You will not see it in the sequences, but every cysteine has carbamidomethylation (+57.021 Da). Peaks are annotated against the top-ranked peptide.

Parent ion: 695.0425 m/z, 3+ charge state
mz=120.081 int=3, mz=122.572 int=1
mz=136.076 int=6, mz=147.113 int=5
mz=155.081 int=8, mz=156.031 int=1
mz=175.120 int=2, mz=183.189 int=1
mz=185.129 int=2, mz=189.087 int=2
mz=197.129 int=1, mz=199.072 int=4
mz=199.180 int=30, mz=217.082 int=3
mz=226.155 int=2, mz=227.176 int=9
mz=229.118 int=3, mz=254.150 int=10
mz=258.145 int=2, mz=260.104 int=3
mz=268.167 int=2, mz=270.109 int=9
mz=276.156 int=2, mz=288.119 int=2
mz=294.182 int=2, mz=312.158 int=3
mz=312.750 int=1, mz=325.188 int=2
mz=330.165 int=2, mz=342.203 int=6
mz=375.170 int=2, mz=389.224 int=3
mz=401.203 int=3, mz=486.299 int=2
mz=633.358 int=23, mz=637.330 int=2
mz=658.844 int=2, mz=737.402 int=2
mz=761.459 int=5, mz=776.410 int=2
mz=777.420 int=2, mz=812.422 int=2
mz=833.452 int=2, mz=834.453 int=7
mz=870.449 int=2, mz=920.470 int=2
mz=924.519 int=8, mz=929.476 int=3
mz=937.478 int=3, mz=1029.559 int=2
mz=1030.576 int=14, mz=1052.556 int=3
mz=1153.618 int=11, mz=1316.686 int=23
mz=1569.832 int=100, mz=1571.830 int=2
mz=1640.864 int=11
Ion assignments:
y1	147.113
y2	276.156
y5	633.358
y6	761.459
y7	924.519
y9	1153.618
y10	1316.686
y10^2	658.844
y13	1569.832
y14	1640.864
b2	227.176
b3	342.203
y2-18	258.145
y13-18^2	776.410
y14-17^2	812.422
y16-17^2	920.470
a2	199.180
internal PG	155.081
internal DT-28	189.087
internal DT-18	199.072
internal DT	217.082
internal KP	226.155
internal LD	229.118
internal PGV	254.150
internal DTA-18	270.109
internal DTA	288.119
internal LDT-18	312.158
internal APGV	325.188
internal LDT	330.165
internal LDTA	401.203
Imm-F	120.081
Imm-Y	136.076
Interpretation: LLDTAPGVYTQYKPFLEK [firm, 99%]
Modified residues: none
Theoretical neutral mass: 2082.1037 Da
Explained intensity: 82%
Bond coverage: 11 of 17
Measured neutral mass: 2082.106 Da

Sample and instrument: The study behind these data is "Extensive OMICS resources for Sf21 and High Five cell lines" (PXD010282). Organisms in this study: Spodoptera frugiperda and Trichoplusia ni. Sample details: strain: High Five; material: cells; extract: tryptic peptides, high pH reversed-phase prefractionated; method: MaxQuant Andromeda peak list, HCD FTMS. The digestion used trypsin. The peak lists were processed by MaxQuant, which moves fragments of known charge to their 1+ m/z.